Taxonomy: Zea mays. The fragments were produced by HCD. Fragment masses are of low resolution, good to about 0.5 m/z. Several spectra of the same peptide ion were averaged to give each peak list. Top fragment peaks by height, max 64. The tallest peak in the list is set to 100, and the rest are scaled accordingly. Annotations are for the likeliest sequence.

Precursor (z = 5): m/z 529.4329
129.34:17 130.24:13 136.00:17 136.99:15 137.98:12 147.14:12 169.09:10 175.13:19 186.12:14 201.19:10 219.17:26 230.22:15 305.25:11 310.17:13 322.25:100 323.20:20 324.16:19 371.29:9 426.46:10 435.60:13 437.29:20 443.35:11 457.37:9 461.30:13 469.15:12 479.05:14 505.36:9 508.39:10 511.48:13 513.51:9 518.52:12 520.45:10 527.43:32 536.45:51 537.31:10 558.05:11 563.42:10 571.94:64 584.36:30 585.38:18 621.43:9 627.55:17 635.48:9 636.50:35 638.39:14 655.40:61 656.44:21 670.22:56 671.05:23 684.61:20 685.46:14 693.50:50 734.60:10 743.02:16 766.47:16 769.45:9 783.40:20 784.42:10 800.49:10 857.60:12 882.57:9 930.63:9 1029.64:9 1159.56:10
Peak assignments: 175.13 [y1], 322.25 [y2], 437.29 [y3], 219.17 [y3++], 584.36 [y4], 655.40 [y5], 783.40 [y6], 930.63 [y7], 1159.56 [y9], 461.30 [b4], 769.45 [b7], 536.45 [b10++], 571.94 [b11++], 636.50 [b12++], 693.50 [b13++], 800.49 [b15++], 857.60 [b16++], 305.25 [y2-NH3], 638.39 [y5-NH3], 169.09 [b2-H2O], 656.44 [y5 isotope], 784.42 [y6 isotope]
Best match: DAHHNGHTSNAENVDNFQAFDFR
ID confidence: confident, 99%
Modifications: none
Chemical formula: C112H155N37O39
Monoisotopic mass: 2642.1283 Da
Explained intensity: 50%
Bond coverage: 15 of 22